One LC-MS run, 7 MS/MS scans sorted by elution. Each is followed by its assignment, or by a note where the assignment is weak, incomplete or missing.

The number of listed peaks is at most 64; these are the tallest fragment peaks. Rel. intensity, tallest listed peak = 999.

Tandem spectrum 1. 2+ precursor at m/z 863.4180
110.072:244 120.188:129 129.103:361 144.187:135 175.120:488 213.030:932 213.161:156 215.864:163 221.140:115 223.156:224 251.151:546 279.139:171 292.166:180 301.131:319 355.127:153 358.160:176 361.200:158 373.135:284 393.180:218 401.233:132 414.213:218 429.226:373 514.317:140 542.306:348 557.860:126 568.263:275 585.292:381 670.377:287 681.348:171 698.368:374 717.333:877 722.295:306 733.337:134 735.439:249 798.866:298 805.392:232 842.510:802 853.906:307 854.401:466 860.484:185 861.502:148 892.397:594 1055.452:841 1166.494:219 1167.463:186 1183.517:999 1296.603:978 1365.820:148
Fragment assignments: 175.120 [y1 +R], 722.295 [y6], 892.397 [y8 +GI], 1055.452 [y9 +Y], 1183.517 [y10 +Q], 1296.603 [y11 +L], 717.333 [y12^2+ +H], 798.866 [y13^2+ +Y], 292.166 [b2 +KY], 429.226 [b3 +H], 542.306 [b4 +L], 670.377 [b5 +Q], 1166.494 [y10-NH3], 401.233 [a3], 514.317 [a4], 853.906 [precursor-H2O^2+], 854.401 [precursor-NH3^2+], 223.156 [int HL-CO], 251.151 [int HL], 301.131 [int YH], 414.213 [int YHL], 110.072 [imm. H]
Possible sequences:
* KYHLQYGIGTC[Carbamidomethyl]NDR at M+1 - 99%
Mods: carbamidomethylation on C11
Backbone bonds with an ion: 8 of 13
Protein: Intelectin-1 isoform X1 (itln1, A0AC58JFF1)
Taxon: Danio rerio

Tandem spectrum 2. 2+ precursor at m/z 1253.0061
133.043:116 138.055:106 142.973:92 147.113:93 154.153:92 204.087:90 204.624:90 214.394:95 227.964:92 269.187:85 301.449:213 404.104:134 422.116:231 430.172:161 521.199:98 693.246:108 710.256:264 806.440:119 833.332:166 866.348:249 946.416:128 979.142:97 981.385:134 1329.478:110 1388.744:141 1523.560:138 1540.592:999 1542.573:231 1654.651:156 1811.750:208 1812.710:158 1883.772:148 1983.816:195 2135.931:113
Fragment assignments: 147.113 [y1 +K], 710.256 [y5], 866.348 [y7 +GV], 981.385 [y8 +D], 1329.478 [y11 +SC[Carbamidomethyl]T], 1540.592 [y13 +PN], 1811.750 [y16 +GTL], 1983.816 [y18 +TA], 422.116 [b3 +C[Carbamidomethyl]TC[Carbamidomethyl]], 693.246 [y5-NH3], 1523.560 [y13-NH3], 404.104 [b3-H2O], 833.332 [b8-H2O], 946.416 [b9-H2O], 133.043 [a1]
Possible sequences:
* C[Carbamidomethyl]TC[Carbamidomethyl]VTAGTLPNSC[Carbamidomethyl]TDGVC[Carbamidomethyl]QC[Carbamidomethyl]DK at M+1 - 90%
Mods: carbamidomethylation on C1, carbamidomethylation on C3, carbamidomethylation on C13, carbamidomethylation on C18 and carbamidomethylation on C20
Backbone bonds with an ion: 9 of 21
Protein: Laminin subunit beta-1 isoform X1 (lamb2l, A0A8M9PDX2)
Taxon: Danio rerio

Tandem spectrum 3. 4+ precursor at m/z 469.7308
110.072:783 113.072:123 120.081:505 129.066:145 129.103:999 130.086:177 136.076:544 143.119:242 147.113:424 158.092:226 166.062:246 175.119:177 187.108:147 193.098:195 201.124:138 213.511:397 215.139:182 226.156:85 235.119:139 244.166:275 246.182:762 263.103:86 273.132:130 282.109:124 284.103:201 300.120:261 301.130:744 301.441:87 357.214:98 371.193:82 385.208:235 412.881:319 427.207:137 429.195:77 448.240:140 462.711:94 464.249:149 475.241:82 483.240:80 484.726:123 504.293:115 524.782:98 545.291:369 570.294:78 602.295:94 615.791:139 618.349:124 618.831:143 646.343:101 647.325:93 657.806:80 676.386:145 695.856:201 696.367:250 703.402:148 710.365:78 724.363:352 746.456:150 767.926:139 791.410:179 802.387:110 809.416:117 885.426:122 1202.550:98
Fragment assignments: 147.113 [y1 +K], 246.182 [y2 +V], 448.240 [y4 +SD], 545.291 [y5 +P], 646.343 [y6 +T], 809.416 [y7 +Y], 602.295 [y10^2+ +TH[Carbamidomethyl]V], 724.363 [y12^2+ +PF], 483.240 [y12^3+], 129.066 [b2 +GA], 429.195 [b4 +YH], 484.726 [b8^2+], 615.791 [b10^2+ +VY], 129.103 [y1-H2O], 130.086 [y1-NH3], 282.109 [int PSD-H2O], 300.120 [int PSD], 802.387 [int PFTH[Carbamidomethyl]VY], 110.072 [imm. H], 120.081 [imm. F], 136.076 [imm. Y]
Possible sequences:
* GAYHPFTH[Carbamidomethyl]VYTPSDVK - 55%
* GAYH[Carbamidomethyl]PFTHVYTPSDVK - 15%
The peaks do not settle the modification site.

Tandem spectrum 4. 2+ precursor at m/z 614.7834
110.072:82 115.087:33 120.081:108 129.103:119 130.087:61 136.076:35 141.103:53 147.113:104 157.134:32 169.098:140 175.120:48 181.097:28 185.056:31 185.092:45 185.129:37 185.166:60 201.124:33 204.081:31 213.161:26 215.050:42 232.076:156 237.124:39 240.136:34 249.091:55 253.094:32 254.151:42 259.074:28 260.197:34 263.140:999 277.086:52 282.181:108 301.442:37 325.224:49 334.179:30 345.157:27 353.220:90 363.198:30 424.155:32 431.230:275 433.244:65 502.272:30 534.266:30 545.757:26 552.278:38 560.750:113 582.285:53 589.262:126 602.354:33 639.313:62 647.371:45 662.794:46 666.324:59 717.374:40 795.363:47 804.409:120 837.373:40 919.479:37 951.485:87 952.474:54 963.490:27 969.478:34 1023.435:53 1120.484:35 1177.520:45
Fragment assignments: 147.113 [y1 +K], 260.197 [y2 +L], 602.354 [y5 +NDL], 717.374 [y6 +D], 804.409 [y7 +S], 951.485 [y8 +F], 277.086 [b2 +M[Oxidation]E], 424.155 [b3 +F], 129.103 [y1-H2O], 130.087 [y1-NH3], 259.074 [b2-H2O], 249.091 [a2], 582.285 [precursor-CH4SO^2+], 120.081 [imm. F]
Possible sequences:
* M[Oxidation]EFSDNDLLK at M+1 - 99%
Mods: oxidation on M1
Backbone bonds with an ion: 6 of 9
Protein: Meprin A subunit (mep1ba, B8JKC0)
Taxon: Danio rerio

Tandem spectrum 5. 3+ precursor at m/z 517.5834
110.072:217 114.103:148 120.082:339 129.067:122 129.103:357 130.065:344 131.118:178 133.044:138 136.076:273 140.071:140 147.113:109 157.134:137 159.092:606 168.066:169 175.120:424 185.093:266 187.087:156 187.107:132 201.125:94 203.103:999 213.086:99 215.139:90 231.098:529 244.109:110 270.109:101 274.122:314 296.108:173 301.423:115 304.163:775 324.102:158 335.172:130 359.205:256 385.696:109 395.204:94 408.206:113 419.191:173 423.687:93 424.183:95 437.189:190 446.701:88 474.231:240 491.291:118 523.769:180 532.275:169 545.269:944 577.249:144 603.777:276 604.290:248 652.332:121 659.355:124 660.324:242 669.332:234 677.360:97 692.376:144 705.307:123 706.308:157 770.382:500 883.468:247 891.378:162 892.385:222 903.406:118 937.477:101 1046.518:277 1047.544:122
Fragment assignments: 175.120 [y1 +R], 304.163 [y2 +E], 419.191 [y3 +D], 532.275 [y4 +I], 669.332 [y5 +H], 335.172 [y5^2+], 770.382 [y6 +T], 385.696 [y6^2+], 883.468 [y7 +L], 1046.518 [y8 +Y], 523.769 [y8^2+], 603.777 [y9^2+ +C[Carbamidomethyl]], 660.324 [y10^2+ +L], 231.098 [b2 +TE], 213.086 [b2-H2O], 203.103 [a2], 215.139 [int LT], 274.122 [int LC[Carbamidomethyl]], 296.108 [int C[Carbamidomethyl]Y-CO], 324.102 [int C[Carbamidomethyl]Y], 437.189 [int LC[Carbamidomethyl]Y], 110.072 [imm. H], 133.044 [imm. C(cam)], 136.076 [imm. Y]
Possible sequences:
* TELC[Carbamidomethyl]YLTHIDER at M+1 - 99%
Mods: carbamidomethylation on C4
Backbone bonds with an ion: 10 of 11
Protein: Fibrillin-1 (fbn1, A0AC58HW06)
Taxon: Danio rerio

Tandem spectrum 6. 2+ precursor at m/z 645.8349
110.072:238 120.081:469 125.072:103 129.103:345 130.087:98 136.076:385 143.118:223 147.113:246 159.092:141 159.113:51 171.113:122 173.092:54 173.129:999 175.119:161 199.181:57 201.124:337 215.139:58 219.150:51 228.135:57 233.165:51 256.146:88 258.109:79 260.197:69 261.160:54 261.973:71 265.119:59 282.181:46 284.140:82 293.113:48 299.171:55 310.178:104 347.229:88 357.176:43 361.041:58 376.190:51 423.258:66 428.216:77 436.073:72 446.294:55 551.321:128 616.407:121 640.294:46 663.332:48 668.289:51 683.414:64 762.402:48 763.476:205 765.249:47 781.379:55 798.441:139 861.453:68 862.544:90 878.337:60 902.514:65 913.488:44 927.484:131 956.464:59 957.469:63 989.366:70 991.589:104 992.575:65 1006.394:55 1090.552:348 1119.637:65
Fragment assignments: 147.113 [y1 +K], 310.178 [y2 +Y], 423.258 [y3 +L], 683.414 [y5 +FL], 798.441 [y6 +D], 927.484 [y7 +E], 1090.552 [y8 +Y], 201.124 [b2 +TV], 129.103 [y1-H2O], 130.087 [y1-NH3], 173.129 [a2], 233.165 [int FL-CO], 261.160 [int FL], 265.119 [int YE-CO], 293.113 [int YE], 376.190 [int DFL], 120.081 [imm. F], 136.076 [imm. Y]
Possible sequences:
* TVYEDFLLYK - 99%
Mods: none
Backbone bonds with an ion: 7 of 9
Protein: Cathepsin B (ctsba, Q6PH75)
Taxon: Danio rerio

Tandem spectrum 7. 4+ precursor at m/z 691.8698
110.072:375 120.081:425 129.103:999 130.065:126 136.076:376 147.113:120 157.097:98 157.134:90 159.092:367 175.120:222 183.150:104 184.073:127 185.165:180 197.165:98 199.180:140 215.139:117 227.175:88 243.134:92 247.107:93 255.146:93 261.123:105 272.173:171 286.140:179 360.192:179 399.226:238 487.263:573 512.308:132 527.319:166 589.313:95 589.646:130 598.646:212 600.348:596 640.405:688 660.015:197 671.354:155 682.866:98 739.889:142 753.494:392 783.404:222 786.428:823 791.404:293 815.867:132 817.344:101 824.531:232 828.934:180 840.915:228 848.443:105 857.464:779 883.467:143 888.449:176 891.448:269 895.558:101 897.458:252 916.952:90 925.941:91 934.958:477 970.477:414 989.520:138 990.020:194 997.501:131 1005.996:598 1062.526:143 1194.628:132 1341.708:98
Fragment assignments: 175.120 [y1 +R], 272.173 [y2 +P], 487.263 [y4 +NT], 600.348 [y5 +I], 786.428 [y6 +W], 857.464 [y7 +A], 1194.628 [y10 +SHL], 1341.708 [y11 +F], 671.354 [y11^2+], 739.889 [y12^2+ +H], 783.404 [y13^2+ +S], 840.915 [y14^2+ +D], 891.448 [y15^2+ +T], 934.958 [y16^2+ +S], 970.477 [y17^2+ +A], 1005.996 [y18^2+ +A], 1062.526 [y19^2+ +I], 527.319 [b5], 640.405 [b6 +L], 753.494 [b7 +I], 824.531 [b8 +A], 895.558 [b9 +A], 828.934 [b16^2+], 897.458 [b17^2+ +H], 598.646 [b17^3+], 989.520 [b19^2+ +LA], 660.015 [b19^3+], 255.146 [y2-NH3], 589.313 [y10-NH3^2+], 925.941 [y16-H2O^2+], 888.449 [b17-H2O^2+], 129.103 [int GV-CO], 157.097 [int GV], 199.180 [int LI-CO], 215.139 [int EL-CO], 227.175 [int LI], 243.134 [int EL], 286.140 [int GVE], 399.226 [int IGVE], 110.072 [imm. H], 120.081 [imm. F], 159.092 [imm. W], 990.020 [b19^2+ iso1]
Possible sequences:
* KIGVELIAASTDSHFSHLAWINTPR at M+1 - 99%
Mods: none
Backbone bonds with an ion: 19 of 24
Protein: Peroxiredoxin-1 (prdx2, Q6DGJ6)
Taxon: Danio rerio

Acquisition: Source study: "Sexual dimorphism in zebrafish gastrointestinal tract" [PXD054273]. Sample: Danio rerio. Peptides were generated by digestion with trypsin. Recorded with HCD fragmentation (instrument: Q Exactive HF).